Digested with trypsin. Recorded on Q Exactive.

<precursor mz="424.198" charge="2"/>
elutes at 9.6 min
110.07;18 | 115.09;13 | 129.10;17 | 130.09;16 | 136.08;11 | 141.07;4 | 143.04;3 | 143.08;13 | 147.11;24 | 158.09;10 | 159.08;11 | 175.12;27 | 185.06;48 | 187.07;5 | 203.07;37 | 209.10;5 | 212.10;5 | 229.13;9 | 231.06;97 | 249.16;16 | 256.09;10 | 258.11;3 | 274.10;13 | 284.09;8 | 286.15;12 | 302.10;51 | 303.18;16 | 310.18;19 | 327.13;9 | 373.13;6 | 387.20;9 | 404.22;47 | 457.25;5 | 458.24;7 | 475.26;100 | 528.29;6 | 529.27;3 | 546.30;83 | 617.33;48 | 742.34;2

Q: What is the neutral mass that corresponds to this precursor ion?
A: 846.381 Da, the result of (m/z minus 1.00728) times 2.

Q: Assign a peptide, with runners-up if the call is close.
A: DDAAATGAR
Probability correct: 0.99

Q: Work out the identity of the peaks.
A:
- 175.12: y1
- 303.18: y3
- 404.22: y4
- 475.26: y5
- 546.30: y6
- 617.33: y7
- 231.06: b2
- 302.10: b3
- 373.13: b4
- 158.09: y1-NH3
- 229.13: y2-NH3
- 286.15: y3-NH3
- 387.20: y4-NH3
- 457.25: y5-H2O
- 458.24: y5-NH3
- 528.29: y6-H2O
- 529.27: y6-NH3
- 284.09: b3-H2O
- 203.07: a2
- 274.10: a3
- 115.09: int(AA-CO)
- 141.07: int(TG-H2O)
- 143.08: int(AA)
- 159.08: int(TG)
- 187.07: int(DA)
- 258.11: int(DAA)

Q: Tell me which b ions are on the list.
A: b2, b3 and b4.